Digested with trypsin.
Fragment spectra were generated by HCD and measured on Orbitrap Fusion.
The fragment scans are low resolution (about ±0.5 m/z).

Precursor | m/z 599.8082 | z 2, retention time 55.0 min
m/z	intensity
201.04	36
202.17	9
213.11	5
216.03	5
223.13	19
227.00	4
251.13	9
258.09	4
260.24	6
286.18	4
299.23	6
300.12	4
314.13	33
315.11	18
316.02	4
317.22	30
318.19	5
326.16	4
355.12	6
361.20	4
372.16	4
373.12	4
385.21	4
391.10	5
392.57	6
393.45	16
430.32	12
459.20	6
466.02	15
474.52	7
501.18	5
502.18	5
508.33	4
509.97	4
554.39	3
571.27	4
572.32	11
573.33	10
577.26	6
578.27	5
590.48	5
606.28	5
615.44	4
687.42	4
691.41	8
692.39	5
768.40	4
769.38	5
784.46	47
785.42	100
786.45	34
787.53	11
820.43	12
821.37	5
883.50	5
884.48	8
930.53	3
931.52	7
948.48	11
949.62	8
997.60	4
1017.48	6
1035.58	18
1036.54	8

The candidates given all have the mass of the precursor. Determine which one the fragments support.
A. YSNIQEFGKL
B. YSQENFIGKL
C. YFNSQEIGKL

Option B.

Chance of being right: 99%
Peak identities: y_2 (260.24), y_3 (317.22), y_4 (430.32), y_6 (691.41), y_7 (820.43), y_8 (948.48), y_9 (1035.58), b_2 (251.13), b_4 (508.33), b_6 (769.38), y_3-H2O (299.23), y_8-H2O (930.53), y_8-NH3 (931.52), y_8-H2O^2 (466.02), y_9-H2O (1017.48), b_3-H2O (361.20), a_2 (223.13), y_7 iso1 (821.37), y_8 iso1 (949.62), y_9 iso1 (1036.54)